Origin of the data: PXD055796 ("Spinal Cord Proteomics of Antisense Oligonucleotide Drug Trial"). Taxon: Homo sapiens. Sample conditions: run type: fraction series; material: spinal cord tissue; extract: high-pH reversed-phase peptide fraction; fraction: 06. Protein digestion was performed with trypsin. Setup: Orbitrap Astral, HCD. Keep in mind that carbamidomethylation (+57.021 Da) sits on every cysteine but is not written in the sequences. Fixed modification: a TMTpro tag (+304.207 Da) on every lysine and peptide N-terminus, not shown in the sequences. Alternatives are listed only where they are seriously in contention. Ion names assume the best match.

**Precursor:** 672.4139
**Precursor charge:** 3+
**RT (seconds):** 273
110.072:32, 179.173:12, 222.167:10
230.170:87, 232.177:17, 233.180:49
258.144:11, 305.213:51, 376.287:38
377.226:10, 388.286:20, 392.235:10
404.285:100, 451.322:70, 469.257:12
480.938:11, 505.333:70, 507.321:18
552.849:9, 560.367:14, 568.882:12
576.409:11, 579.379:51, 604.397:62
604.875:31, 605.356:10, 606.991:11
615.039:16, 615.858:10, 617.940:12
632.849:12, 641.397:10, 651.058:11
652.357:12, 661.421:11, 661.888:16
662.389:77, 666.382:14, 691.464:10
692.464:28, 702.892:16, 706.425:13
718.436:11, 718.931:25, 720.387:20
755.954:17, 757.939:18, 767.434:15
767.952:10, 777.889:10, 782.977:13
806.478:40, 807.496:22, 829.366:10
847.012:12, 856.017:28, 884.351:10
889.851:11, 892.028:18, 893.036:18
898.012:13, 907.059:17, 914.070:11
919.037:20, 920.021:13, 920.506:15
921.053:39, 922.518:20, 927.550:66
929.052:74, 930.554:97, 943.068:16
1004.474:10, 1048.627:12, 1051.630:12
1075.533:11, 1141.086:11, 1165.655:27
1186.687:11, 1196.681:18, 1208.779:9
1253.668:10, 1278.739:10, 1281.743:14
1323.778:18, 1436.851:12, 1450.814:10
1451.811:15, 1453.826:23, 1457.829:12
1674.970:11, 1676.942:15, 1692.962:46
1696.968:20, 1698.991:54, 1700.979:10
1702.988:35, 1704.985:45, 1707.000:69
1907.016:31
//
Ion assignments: 258.14 [TVG internal]; 305.21 [tag ion]; 376.29 [a1]; 404.29 [b1]; 451.32 [y1]; 505.33 [b2]; 576.41 [a3]; 579.38 [y2]; 604.40 [b3]; 604.88 [b6++]; 605.36 [GKD internal]; 661.42 [b4]; 662.39 [b7++]; 692.46 [y3]; 706.43 [y7++]; 718.93 [b8++]; 720.39 [GKDD internal]; 755.95 [y8++]; 782.98 [b9++]; 806.48 [y9++]; 807.50 [y4]; 922.52 [y5]; 1323.78 [b7]; 1436.85 [b8]
Top candidate: VTVGKDDIQK
P(correct): 99%
Formula: C71[13C]21H158N16[15N]6O26 | Calculated mass: 2014.2244 Da | Precursor mass error: -2.3 ppm | Source protein: Myosin-11 (MYH11, P35749) | Protein positions: 69-78 | Order not fixed by the main ion series: none